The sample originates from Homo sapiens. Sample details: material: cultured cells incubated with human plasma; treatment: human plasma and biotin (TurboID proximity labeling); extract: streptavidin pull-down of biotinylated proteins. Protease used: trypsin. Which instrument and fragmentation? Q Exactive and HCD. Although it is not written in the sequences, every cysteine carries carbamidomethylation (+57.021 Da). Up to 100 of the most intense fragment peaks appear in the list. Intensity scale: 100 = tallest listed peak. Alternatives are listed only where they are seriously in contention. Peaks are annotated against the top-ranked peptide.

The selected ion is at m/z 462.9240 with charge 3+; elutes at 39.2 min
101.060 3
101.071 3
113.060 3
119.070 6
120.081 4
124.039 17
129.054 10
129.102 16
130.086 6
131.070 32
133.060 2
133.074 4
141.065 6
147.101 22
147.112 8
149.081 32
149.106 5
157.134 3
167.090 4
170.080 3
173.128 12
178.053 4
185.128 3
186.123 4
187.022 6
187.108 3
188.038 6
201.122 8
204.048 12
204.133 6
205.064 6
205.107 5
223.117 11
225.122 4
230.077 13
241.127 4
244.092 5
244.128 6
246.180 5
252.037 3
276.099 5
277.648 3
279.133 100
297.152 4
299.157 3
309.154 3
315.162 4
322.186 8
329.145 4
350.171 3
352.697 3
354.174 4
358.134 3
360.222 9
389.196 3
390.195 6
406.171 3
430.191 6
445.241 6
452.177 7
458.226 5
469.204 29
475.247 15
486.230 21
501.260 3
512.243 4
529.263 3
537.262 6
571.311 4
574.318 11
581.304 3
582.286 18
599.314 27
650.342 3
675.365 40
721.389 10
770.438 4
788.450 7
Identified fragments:
147.112	y1
246.180	y2
360.222	y3
475.247	y4
574.318	y5
675.365	y6
788.450	y7
244.128	b2
486.230	b4
599.314	b5
129.102	y1-H2O
130.086	y1-NH3
458.226	y4-NH3
770.438	y7-H2O
354.174	b3-H2O
469.204	b4-NH3
581.304	b5-H2O
582.286	b5-NH3
329.145	VDN internal
358.134	DQN internal
430.191	TVDN internal
101.071	immonium Q
Potential peptides:
  KDQNILTVDNVK (prob. 0.99)
Elemental formula: C59H103N17O21 | Error: -0.9 ppm | Cleavages seen: 9 of 11 | Protein: UDP-glucose:glycoprotein glucosyltransferase 2 (UGGT2, Q9NYU1) | Order not shown by the fragments: K1-D2, Q3-N4